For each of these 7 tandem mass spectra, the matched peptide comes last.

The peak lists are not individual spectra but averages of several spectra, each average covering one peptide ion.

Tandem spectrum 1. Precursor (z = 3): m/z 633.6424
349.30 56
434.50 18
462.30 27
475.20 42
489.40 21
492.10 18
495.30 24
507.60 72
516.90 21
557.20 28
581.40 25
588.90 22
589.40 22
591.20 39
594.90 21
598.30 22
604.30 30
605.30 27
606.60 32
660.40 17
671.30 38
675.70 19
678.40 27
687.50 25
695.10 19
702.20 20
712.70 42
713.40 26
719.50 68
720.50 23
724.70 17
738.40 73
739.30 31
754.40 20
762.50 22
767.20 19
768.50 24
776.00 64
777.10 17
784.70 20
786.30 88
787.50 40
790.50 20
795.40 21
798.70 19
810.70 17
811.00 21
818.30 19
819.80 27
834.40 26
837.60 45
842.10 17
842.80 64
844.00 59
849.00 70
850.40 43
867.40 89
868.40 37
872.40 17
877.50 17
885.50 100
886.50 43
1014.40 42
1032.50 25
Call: TIIM(+15.99)PVDVFEM(+15.99)ELSDK (confidence 99%)
Fragment ions: 349.30 = y3 | 462.30 = y4 | 591.20 = y5 | 738.40 = y6 | 867.40 = y7 | 1014.40 = y8 | 507.60 = y8^2 | 557.20 = y9^2 | 712.70 = y12^2 | 842.80 = y14^2 | 475.20 = b4 | 671.30 = b6 | 885.50 = b8 | 1032.50 = b9 | 516.90 = b9^2 | 581.40 = b10^2 | 719.50 = b12^2 | 776.00 = b13^2 | 786.30 = b7 or y13^2 | 739.30 = y6+i | 868.40 = y7+i | 886.50 = b8+i

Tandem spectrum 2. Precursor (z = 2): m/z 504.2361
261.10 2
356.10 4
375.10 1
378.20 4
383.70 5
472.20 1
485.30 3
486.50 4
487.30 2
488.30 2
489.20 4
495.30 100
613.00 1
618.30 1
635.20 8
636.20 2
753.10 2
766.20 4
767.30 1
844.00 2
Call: QLMEQC(+57.02)AK (confidence 90%)
Fragment ions: 378.20 = y3 | 635.20 = y5 | 766.20 = y6 | 383.70 = y6^2 | 488.30 = y4-18 | 489.20 = y4-17 | 356.10 = b3-17 | 485.30 = b4-17 | 495.30 = precursor-18^2 | 636.20 = y5+i | 767.30 = y6+i

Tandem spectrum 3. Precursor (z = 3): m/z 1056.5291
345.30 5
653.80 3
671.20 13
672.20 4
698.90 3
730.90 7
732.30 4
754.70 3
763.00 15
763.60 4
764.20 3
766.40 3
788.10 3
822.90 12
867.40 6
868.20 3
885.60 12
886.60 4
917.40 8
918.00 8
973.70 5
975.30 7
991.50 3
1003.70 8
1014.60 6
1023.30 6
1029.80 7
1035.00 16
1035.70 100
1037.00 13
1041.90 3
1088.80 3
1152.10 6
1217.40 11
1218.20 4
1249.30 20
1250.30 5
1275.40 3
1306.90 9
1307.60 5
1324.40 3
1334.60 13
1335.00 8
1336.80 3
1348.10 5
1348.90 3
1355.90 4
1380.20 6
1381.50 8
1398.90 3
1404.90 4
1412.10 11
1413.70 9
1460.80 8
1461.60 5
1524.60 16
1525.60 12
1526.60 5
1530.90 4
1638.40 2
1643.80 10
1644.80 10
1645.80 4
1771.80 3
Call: TFAHVDPVKEPIPVIPTC(+57.02)HYM(+15.99)M(+15.99)GGIPTK (confidence 90%)
Fragment ions: 1524.60 = y13 | 763.00 = y13^2 | 917.40 = y16^2 | 1249.30 = y22^2 | 1306.90 = y23^2 | 671.20 = b6 | 867.40 = b8 | 1334.60 = b12 | 1530.90 = b14 | 1643.80 = b15 | 822.90 = b15^2 | 1412.10 = b25^2 | 1413.70 = b13-18 | 672.20 = b6+i | 1525.60 = y13+i | 1644.80 = b15+i

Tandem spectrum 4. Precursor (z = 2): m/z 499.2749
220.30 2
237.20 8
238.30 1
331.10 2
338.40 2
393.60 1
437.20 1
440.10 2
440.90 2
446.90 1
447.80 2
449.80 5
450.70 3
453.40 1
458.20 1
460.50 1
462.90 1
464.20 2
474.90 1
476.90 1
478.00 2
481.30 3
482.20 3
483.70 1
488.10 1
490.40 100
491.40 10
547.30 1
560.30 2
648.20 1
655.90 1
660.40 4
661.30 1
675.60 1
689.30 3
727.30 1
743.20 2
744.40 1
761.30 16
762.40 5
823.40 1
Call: VHTLSEGVR (confidence 99%)
Fragment ions: 331.10 = y3 | 660.40 = y6 | 761.30 = y7 | 449.80 = y8^2 | 237.20 = b2 | 490.40 = precursor-18^2 | 661.30 = y6+i | 762.40 = y7+i

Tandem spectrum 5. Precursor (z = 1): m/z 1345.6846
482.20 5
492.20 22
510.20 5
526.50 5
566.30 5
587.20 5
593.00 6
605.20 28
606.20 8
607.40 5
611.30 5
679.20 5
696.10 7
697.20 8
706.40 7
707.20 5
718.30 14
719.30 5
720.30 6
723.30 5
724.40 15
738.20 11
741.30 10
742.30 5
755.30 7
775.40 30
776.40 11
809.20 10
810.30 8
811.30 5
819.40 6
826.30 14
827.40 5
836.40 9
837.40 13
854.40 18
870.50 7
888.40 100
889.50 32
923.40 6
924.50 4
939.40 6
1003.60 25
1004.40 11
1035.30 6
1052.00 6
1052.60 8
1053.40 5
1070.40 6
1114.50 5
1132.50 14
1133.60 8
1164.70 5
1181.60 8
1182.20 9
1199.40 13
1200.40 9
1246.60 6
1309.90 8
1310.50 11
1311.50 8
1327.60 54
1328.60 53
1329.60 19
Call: VNEDLGLLSEEK (confidence 99%)
Fragment ions: 492.20 = y4 | 605.20 = y5 | 718.30 = y6 | 775.40 = y7 | 888.40 = y8 | 1003.60 = y9 | 1132.50 = y10 | 741.30 = b7 | 854.40 = b8 | 1199.40 = b11 | 723.30 = b7-18 | 836.40 = b8-18 | 923.40 = b9-18 | 1181.60 = b11-18 | 826.30 = a8 | 1327.60 = precursor-18 | 606.20 = y5+i | 719.30 = y6+i | 742.30 = b7+i | 776.40 = y7+i | 889.50 = y8+i | 924.50 = b9-18+i | 1004.40 = y9+i | 1133.60 = y10+i | 1200.40 = b11+i

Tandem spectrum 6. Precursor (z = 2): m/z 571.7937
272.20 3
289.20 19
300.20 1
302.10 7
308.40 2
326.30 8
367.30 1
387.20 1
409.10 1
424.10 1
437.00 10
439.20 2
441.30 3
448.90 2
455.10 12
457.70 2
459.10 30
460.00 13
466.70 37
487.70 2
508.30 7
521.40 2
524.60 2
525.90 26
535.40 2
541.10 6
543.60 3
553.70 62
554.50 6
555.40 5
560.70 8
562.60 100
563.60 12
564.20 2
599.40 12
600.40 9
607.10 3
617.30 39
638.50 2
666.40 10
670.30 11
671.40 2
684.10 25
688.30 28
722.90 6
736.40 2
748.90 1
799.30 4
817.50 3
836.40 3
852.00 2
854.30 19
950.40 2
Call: Q(-17.03)LTEAGTGLNR (confidence 99%)
Fragment ions: 289.20 = y2 | 459.10 = y4 | 617.30 = y6 | 688.30 = y7 | 817.50 = y8 | 455.10 = b4 | 684.10 = b7 | 854.30 = b9 | 441.30 = y4-18 | 670.30 = y7-18 | 799.30 = y8-18 | 437.00 = b4-18 | 508.30 = b5-18 | 666.40 = b7-18 | 836.40 = b9-18 | 950.40 = b10-18 | 562.60 = precursor-18^2

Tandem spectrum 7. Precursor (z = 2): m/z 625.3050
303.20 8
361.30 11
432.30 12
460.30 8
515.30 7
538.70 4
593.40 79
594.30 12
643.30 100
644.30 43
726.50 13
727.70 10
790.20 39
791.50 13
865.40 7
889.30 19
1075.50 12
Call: VGGM(+15.99)VM(+15.99)PGSVQR (confidence 90%)
Fragment ions: 303.20 = y2 | 643.30 = y6 | 790.20 = y7 | 889.30 = y8 | 361.30 = b4 | 460.30 = b5 | 1075.50 = b11 | 432.30 = a5 | 644.30 = y6+i

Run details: organism=Escherichia coli. Fragmentation was carried out by CID. The fragment scans are low resolution (about ±0.5 m/z).